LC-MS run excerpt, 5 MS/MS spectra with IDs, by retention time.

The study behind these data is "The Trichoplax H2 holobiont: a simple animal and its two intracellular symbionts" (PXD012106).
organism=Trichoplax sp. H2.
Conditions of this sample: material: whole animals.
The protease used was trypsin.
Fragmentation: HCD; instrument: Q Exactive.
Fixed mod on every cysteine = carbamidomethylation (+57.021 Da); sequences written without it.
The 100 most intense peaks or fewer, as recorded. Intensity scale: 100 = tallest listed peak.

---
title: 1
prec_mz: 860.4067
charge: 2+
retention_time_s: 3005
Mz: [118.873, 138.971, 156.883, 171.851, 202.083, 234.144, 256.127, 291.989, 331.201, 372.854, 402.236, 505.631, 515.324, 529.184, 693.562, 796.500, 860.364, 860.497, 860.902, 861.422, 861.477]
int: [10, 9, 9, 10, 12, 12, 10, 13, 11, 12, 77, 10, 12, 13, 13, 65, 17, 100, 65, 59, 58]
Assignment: SNTDSEKAEENLPASK
Assignment confidence: 90%
Other contenders: none found
Cleavages seen: 4 of 15
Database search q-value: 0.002
Interpreted peaks: b2+ at 202.083, y2+ at 234.144, int. PAS at 256.127, y4+ at 402.236, y5+ at 515.324

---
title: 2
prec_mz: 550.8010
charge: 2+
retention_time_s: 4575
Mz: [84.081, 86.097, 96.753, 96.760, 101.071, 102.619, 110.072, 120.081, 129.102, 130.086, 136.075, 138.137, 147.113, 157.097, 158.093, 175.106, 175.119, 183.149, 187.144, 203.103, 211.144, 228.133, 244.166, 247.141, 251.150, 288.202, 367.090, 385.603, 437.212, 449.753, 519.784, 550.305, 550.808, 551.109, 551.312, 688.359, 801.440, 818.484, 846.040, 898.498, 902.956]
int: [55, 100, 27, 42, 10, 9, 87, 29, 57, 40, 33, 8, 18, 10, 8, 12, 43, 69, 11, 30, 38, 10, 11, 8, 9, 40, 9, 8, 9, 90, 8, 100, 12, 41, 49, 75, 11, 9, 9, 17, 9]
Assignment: TTPLGGGSVSPK
Assignment confidence: 90%
Other contenders: none found
Cleavages seen: 5 of 11
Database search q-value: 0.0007
Interpreted peaks: imm K-NH3 at 84.081, imm L/I at 86.097, y1-H2O+ at 129.102, y1-NH3+ at 130.086, y1+ at 147.113, a2+ at 175.106, b2+ at 203.103, int. LGG at 228.133, y2+ at 244.166, y10++ at 449.753, y8+ at 688.359, y9+ at 801.440, y10+ at 898.498

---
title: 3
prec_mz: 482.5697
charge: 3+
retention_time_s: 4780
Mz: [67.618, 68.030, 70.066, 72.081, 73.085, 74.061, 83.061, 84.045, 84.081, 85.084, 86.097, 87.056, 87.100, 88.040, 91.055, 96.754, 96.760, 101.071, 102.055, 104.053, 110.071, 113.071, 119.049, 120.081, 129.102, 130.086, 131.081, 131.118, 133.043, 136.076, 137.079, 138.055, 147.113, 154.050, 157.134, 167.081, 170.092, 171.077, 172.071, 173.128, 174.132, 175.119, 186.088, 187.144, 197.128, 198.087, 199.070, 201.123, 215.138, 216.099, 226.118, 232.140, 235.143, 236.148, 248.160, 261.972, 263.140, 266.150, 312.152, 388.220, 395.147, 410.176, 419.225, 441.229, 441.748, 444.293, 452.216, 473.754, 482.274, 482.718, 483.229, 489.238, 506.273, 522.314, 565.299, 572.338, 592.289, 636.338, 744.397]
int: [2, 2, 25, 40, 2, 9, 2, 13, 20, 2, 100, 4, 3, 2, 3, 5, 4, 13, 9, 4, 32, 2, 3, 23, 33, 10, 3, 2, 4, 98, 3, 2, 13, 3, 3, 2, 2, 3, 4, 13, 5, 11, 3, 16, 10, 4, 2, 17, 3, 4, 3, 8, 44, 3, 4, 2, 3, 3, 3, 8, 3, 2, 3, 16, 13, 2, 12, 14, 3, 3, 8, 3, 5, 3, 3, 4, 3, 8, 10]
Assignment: YVGNMHGNEVIGR
Assignment confidence: 90%
Other contenders: none found
Cleavages seen: 6 of 12
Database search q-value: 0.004
Interpreted peaks: imm V at 72.081, imm V isotope at 73.085, imm E-H2O at 84.045, imm L/I at 86.097, imm N at 87.056, imm L/I isotope at 87.100, imm E at 102.055, imm M at 104.053, imm H at 110.071, imm Y at 136.076, imm Y isotope at 137.079, int. GN at 172.071, y1+ at 175.119, y2+ at 232.140, a2+ at 235.143, a2+ isotope at 236.148, b2+ at 263.140, y8++ at 441.229, y4+ at 444.293, y11++ at 592.289, y7+ at 744.397

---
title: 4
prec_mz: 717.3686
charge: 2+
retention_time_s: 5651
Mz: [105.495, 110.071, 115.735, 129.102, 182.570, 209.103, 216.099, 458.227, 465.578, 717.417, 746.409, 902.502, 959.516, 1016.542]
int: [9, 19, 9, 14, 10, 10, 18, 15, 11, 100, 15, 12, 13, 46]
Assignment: TNTTGGGVSNTLGVR
Assignment confidence: 90%
Other contenders: none found
Cleavages seen: 5 of 14
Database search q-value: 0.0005
Interpreted peaks: b2+ at 216.099, y7+ at 746.409, y9+ at 902.502, y10+ at 959.516, y11+ at 1016.542

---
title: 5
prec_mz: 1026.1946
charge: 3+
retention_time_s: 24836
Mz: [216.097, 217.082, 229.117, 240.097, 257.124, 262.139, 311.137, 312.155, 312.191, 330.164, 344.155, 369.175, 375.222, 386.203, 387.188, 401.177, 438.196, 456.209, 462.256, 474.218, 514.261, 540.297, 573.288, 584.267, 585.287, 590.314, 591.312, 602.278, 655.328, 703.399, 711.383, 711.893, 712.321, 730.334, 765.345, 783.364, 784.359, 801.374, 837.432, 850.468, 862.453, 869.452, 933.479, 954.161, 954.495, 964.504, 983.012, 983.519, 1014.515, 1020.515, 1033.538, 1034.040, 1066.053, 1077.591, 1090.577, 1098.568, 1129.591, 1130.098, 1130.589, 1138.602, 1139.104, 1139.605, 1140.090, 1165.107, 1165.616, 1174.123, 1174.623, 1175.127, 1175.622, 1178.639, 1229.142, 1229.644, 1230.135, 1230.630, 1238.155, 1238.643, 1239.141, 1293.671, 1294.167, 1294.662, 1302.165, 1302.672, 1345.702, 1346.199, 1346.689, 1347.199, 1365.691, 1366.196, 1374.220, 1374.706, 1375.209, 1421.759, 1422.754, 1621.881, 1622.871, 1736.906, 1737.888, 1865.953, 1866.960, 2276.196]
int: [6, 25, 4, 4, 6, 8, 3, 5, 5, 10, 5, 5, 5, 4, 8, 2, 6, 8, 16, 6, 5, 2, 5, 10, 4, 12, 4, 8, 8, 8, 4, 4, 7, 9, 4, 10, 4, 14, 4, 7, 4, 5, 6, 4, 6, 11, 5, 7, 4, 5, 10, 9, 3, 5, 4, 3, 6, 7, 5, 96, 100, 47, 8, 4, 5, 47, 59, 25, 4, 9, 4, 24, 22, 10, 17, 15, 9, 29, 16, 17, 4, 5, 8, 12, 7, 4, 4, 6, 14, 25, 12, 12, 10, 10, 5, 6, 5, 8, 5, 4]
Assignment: TDLGSQQAPLTVEDSIKDTLNFIQSLDK
Assignment confidence: 99%
Other contenders: none found
Cleavages seen: 23 of 27
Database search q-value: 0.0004
Interpreted peaks: int. SQ at 216.097, b2+ at 217.082, int. DL at 229.117, int. QQ at 257.124, y2+ at 262.139, b3-H2O+ at 312.155, int. PLT at 312.191, b3+ at 330.164, int. SQQ at 344.155, b4-H2O+ at 369.175, y3+ at 375.222, int. LGSQ at 386.203, b4+ at 387.188, int. GSQQ at 401.177, b5-H2O+ at 456.209, y4+ at 462.256, b5+ at 474.218, y5-NH3+ at 573.288, b6-H2O+ at 584.267, y5+ at 590.314, y5+ isotope at 591.312, b6+ at 602.278, int. PLTVED at 655.328, y6+ at 703.399, y12++ at 711.383, b7-H2O+ at 712.321, b7+ at 730.334, b8-H2O+ at 783.364, b8+ at 801.374, y7+ at 850.468, y16++ at 933.479, y8+ at 964.504, y17++ at 983.012, y17++ isotope at 983.519, precursor-NH3+++ at 1020.515, y18++ at 1033.538, y18++ isotope at 1034.040, y9+ at 1077.591, y20-H2O++ at 1129.591, y20-H2O++ isotope at 1130.098, y20++ at 1138.602, y20++ isotope at 1139.104, y20++ 2nd isotope at 1139.605, y21-H2O++ at 1165.107, y21-H2O++ isotope at 1165.616, y21++ at 1174.123, y21++ isotope at 1174.623, y21++ 2nd isotope at 1175.127, y21++ 3rd isotope at 1175.622, y10+ at 1178.639, y22-H2O++ at 1229.142, y22-NH3++ at 1229.644, y22++ at 1238.155, y11+ at 1293.671, y23++ at 1302.165, y23++ isotope at 1302.672, y24++ at 1345.702, y24++ isotope at 1346.199, y25-NH3++ at 1365.691, y25-NH3++ isotope at 1366.196, y25++ at 1374.220, y12+ at 1421.759, y12+ isotope at 1422.754, y14+ at 1621.881, y14+ isotope at 1622.871, y15+ at 1736.906, y16+ at 1865.953, y16+ isotope at 1866.960, y20+ at 2276.196